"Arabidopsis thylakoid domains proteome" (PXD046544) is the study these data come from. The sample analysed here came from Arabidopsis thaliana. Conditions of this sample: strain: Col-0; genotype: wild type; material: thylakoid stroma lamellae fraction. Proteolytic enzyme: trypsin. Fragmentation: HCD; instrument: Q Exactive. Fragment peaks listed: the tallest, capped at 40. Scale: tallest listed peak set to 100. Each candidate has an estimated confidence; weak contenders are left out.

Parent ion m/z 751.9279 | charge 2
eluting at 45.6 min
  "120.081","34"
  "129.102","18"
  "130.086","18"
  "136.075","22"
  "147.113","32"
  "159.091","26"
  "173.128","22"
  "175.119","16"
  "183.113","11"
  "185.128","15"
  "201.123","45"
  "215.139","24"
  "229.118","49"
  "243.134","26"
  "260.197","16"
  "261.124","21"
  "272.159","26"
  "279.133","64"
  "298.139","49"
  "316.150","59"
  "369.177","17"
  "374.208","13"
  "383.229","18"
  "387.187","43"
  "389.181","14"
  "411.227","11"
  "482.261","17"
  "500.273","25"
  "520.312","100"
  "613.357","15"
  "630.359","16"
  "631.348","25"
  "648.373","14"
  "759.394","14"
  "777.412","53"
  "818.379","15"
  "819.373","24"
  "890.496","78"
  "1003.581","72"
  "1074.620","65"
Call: LDSLALLEQPYIK, 0.99
Modifications: none
Molecular formula: C70H115N15O21
Calculated mass: 1501.8392 Da
Precursor mass error: +1.4 ppm
Bond coverage: 10 of 12
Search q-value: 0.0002
Order not fixed by the main ion series: L1-D2, P10-Y11
Peak labels:
129.102  y1-H2O
130.086  y1-NH3
136.075  immonium Y
147.113  y1
185.128  LA internal
201.123  a2
215.139  LE-CO internal
229.118  b2
243.134  LE internal
260.197  y2
261.124  PY internal
272.159  SLA internal
298.139  b3-H2O
316.150  b3
374.208  PYI internal
387.187  DSLA internal
389.181  QPY internal
411.227  b4-H2O
482.261  b5-H2O
500.273  b5
520.312  y4
613.357  b6
631.348  y5-NH3
648.373  y5
777.412  y6
890.496  y7
1003.581  y8
1074.620  y9